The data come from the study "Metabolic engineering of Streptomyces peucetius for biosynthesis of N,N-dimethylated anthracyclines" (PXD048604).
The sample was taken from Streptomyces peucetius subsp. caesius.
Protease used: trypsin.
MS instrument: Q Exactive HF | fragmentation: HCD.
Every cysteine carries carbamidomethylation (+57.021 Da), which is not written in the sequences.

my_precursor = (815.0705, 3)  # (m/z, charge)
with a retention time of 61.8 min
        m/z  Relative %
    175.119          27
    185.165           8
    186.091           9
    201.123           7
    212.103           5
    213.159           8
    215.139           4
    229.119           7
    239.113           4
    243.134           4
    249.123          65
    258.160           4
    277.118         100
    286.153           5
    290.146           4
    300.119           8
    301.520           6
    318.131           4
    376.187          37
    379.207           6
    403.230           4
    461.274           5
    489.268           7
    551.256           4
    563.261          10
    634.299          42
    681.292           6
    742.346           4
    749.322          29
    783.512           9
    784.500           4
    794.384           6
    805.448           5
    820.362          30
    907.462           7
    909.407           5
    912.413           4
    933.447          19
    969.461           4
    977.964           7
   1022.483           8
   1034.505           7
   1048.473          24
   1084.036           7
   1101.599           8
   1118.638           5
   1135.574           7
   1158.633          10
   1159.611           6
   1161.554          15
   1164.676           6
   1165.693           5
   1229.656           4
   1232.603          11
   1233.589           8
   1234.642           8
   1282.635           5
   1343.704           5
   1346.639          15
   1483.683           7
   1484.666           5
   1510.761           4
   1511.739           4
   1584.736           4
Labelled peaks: y1 +R = 175.119 | y2 +D = 290.146 | y3 +L = 403.230 | y4 +C = 563.261 | y5 +A = 634.299 | y6 +D = 749.322 | y7 +A = 820.362 | y8 +L = 933.447 | y9 +D = 1048.473 | y10 +L = 1161.554 | y11 +A = 1232.603 | y12 +N = 1346.639 | y13 +H = 1483.683 | y13++ = 742.346 | y14 +T = 1584.736 | y17++ +LEQ = 977.964 | y18++ +L = 1034.505 | y19++ +V = 1084.036 | b2 +FE = 277.118 | b3 +V = 376.187 | b4 +L = 489.268 | b11 = 1282.635 | b13 +LD = 1510.761 | y16-H2O++ = 912.413 | y17-NH3++ = 969.461 | a2 = 249.123 | a4 = 461.274 | int VL-CO = 185.165 | int EV-CO = 201.123 | int VL = 213.159 | int LE-CO = 215.139 | int EV = 229.119 | int TH = 239.113 | int LE = 243.134
First choice: FEVLLEQTHNALDLADACLDR (confident, 99%)
PTMs: only the fixed ones
Elemental formula: C105H167N29O36S
Calculated monoisotopic mass: 2442.1849 Da
Explained intensity: 75%
Backbone bonds with an ion: 17 of 20
Observed mass: 2442.190 Da